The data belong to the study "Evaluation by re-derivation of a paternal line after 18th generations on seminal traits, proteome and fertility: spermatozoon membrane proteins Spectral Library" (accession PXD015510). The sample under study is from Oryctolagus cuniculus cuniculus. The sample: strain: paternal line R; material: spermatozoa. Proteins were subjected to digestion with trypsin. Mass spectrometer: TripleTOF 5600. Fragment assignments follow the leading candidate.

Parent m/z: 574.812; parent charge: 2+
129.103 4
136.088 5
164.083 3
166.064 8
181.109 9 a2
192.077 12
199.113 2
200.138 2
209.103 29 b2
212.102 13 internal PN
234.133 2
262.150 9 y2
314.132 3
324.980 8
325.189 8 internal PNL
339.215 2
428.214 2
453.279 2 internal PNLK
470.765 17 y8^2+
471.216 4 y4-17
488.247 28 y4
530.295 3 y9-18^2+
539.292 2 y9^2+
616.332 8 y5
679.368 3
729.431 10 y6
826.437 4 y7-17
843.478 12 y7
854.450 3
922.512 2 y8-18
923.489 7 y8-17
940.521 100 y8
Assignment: AHPNLKPESR
Match confidence: very strong, 99%
Modified residues: none | Calculated monoisotopic mass: 1147.6098 Da | Bonds covered: 7 of 9 | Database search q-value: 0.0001 | Neutral mass: 1147.609 Da | Order not fixed by the main ion series: P7-E8, S9-R10